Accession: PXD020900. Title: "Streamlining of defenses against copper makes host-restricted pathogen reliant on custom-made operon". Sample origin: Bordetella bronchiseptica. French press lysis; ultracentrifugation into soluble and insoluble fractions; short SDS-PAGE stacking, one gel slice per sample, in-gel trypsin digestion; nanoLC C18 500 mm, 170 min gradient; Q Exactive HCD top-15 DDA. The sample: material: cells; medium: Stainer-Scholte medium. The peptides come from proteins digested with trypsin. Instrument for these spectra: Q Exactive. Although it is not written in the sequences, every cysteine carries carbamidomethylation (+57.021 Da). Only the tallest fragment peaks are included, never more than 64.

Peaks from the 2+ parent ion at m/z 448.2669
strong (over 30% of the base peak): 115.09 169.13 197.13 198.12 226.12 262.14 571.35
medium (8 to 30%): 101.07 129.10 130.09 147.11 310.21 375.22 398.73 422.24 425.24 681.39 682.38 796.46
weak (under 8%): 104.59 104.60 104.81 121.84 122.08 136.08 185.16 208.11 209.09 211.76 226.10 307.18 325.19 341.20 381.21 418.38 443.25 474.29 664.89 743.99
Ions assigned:
101.07	Imm-Q
129.10	y1-18
130.09	y1-17
147.11	y1
169.13	a2
197.13	b2
198.12	internal PQ-28
226.12	internal PQ
262.14	y2
307.18	b3-18
310.21	internal PVI
325.19	b3
341.20	y6-18^2
375.22	y3
398.73	y7^2
422.24	b4
425.24	internal PVID
474.29	y4
571.35	y5
681.39	y6-18
682.38	y6-17
796.46	y7
Possible sequences:
1. VPQPVIDK [confident, 99%]
Modified residues: none
Theoretical neutral mass: 894.5175 Da
Intensity explained: 84%
Bond coverage: 7 of 7
Source protein: Tripartite tricarboxylate transporter family receptor (L490_1740, A0ABR4RDL2)
Organism: Bordetella bronchiseptica
Order not fixed by the main ion series: none